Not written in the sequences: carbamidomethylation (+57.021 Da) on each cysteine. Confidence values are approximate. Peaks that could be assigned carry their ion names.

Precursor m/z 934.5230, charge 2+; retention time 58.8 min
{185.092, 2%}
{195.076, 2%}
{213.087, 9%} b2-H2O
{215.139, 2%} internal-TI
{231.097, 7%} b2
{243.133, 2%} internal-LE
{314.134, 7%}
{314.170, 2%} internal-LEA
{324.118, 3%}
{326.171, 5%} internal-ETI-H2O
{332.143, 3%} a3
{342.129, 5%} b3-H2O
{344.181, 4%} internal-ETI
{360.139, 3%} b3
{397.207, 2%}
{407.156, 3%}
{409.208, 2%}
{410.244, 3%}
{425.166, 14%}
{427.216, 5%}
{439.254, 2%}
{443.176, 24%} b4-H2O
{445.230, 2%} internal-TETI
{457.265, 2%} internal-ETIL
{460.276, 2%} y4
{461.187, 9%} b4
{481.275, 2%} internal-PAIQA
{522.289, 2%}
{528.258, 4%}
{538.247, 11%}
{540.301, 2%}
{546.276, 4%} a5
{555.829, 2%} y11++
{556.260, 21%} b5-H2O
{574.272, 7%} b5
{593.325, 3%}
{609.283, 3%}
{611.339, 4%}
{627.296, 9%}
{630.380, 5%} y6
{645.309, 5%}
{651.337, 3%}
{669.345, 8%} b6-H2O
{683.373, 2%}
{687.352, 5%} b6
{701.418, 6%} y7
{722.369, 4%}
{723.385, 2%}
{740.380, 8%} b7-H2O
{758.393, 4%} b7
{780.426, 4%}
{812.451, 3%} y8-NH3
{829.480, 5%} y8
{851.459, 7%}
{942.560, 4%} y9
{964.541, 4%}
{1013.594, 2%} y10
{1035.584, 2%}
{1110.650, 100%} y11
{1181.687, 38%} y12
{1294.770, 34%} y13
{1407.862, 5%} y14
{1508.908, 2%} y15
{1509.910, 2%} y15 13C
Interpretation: ETETILAPAIQAGLEALK, 99%
PTMs: none
Formula: C83H142N20O28
Theoretical neutral mass: 1867.0302 Da
Mass error: +0.6 ppm
Explained intensity: 75%
From protein: Protein transport protein Sec24C (NEZAVI_LOCUS12574, A0A9P0HLV5)
Position in protein: 780-797
Protein's organism: Nezara viridula
Measured neutral mass: 1867.031 Da
Order not fixed by the main ion series: E1-T2, G13-L14, E15-K18

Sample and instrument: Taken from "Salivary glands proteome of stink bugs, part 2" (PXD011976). The origin of the sample is Nezara viridula. Sample conditions: material: salivary glands; sex and stage: mature female; extract: soluble protein extract, trypsin digest. Protein digestion was performed with trypsin. MS/MS acquired on Q Exactive Plus.